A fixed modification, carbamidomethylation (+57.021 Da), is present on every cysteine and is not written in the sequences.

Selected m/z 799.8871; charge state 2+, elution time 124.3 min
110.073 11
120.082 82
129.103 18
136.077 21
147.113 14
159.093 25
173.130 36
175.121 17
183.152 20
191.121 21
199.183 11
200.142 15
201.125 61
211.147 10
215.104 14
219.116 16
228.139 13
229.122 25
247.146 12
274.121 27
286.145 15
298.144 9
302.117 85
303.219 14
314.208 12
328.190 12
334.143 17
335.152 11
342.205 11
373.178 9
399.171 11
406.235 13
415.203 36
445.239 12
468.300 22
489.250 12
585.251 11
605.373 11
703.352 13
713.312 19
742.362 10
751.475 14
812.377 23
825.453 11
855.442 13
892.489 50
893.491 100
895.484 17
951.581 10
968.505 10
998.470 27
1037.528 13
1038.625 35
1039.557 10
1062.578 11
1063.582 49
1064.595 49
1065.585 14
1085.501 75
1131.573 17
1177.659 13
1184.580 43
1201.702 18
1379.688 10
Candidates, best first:
1) DWLVSWVQSYCR, 0.99
PTMs: only the fixed ones | Bond coverage: 10 of 11 | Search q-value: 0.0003 | Taxon: Homo sapiens | Measured neutral mass: 1597.760 Da | Specificity: one end was not made by the enzyme | Residues whose order the peaks leave open: S9-Y10
Peak assignments: Y immonium = 136.08 | W immonium = 159.09 | y1 = 175.12 | a2 = 274.12 | b2 = 302.12 | y2 = 335.15 | b3 = 415.20 | y4 = 585.25 | y5 = 713.31 | y11^2+ = 742.36 | y6 = 812.38 | y7 = 998.47 | y8 = 1085.50 | y9 = 1184.58

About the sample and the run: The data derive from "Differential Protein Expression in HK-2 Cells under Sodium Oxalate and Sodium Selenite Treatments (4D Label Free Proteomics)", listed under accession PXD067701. The sample analysed here came from Homo sapiens. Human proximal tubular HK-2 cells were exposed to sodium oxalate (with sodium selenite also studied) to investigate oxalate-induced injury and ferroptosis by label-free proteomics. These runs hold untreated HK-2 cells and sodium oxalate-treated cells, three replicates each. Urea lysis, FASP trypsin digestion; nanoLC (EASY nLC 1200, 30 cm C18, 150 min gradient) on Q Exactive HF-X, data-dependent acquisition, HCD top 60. The sample: strain: HK-2; material: cells. The digestion used trypsin. Ions fragmented via HCD.